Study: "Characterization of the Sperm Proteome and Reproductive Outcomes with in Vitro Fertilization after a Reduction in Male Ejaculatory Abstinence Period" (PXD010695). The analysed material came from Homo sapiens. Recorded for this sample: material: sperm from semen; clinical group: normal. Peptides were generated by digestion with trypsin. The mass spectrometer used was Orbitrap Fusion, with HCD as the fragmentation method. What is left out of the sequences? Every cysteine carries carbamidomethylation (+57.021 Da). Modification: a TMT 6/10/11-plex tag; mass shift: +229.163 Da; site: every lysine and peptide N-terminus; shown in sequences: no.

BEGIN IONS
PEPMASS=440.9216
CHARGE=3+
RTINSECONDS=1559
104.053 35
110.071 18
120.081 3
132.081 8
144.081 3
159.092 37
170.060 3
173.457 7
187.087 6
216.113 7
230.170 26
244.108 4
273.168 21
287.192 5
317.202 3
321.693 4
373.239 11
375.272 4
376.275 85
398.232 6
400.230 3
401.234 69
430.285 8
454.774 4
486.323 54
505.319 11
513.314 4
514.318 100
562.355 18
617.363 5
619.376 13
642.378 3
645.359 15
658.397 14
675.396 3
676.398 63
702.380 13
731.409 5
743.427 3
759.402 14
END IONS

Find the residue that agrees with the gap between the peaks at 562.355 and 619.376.
The distance between the peaks is 57.021, which fits the residue mass of glycine (G), 57.021.

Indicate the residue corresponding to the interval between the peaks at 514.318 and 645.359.
Difference 131.041, in line with methionine (M) (residue mass 131.040).

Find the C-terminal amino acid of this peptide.
Lysine (K)

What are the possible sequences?
GNLMGGWK (prob. 99%)

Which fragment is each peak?
104.053: imm M
159.092: imm W
216.113: internal-GW-CO
230.170: tag ion
244.108: internal-GW
273.168: y2-NH3++
287.192: b1
373.239: a2
376.275: y1
401.234: b2
486.323: a3
514.318: b3
562.355: y2
617.363: a4
619.376: y3
645.359: b4
676.398: y4
702.380: b5
731.409: a6
759.402: b6

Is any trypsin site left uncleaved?
None present.

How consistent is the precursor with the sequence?
The theoretical m/z is 440.9215, which gives an error of +0.3 ppm.